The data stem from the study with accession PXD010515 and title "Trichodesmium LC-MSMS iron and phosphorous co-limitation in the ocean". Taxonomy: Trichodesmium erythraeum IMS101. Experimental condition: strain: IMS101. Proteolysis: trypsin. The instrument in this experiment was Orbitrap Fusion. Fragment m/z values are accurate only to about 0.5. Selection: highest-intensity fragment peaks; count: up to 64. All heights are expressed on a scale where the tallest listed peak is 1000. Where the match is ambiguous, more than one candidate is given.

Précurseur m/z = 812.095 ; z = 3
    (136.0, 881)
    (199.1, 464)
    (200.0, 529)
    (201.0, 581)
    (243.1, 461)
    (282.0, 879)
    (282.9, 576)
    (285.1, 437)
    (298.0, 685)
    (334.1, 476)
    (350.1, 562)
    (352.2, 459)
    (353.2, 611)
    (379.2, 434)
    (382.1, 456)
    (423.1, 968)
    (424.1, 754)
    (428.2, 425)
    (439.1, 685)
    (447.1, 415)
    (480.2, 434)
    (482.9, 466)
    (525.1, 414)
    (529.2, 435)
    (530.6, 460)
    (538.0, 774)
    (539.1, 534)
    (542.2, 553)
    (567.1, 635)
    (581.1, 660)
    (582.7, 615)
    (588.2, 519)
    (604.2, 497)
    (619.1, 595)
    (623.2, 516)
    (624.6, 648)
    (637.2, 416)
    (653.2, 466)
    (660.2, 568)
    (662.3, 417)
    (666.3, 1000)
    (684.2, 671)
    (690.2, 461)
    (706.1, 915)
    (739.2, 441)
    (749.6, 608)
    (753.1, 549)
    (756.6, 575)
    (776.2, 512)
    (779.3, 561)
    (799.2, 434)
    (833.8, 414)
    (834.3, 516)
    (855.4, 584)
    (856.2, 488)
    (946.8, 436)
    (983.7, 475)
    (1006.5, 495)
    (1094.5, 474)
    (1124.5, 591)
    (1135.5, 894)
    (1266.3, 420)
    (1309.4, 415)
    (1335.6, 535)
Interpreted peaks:
136.0	immonium Y
423.1	y(3)
428.2	b(5)
538.0	y(4)
542.2	b(6)
666.3	y(5)
776.2	y(13)²⁺
779.3	y(6)
834.3	y(14)²⁺
946.8	y(16)²⁺
1006.5	y(8)
1124.5	y(20)²⁺
1135.5	y(9)
1335.6	y(11)
Best candidate: EGLAGNLIDESSLENIIKDYLK (0.99)
PTMs: none
Theoretical neutral mass: 2433.2639 Da
Neutral mass: 2433.263 Da
Order not fixed by the main ion series: E1-G2, L3-G5, E10-S11, S12-L13, N15-I16, Y20-K22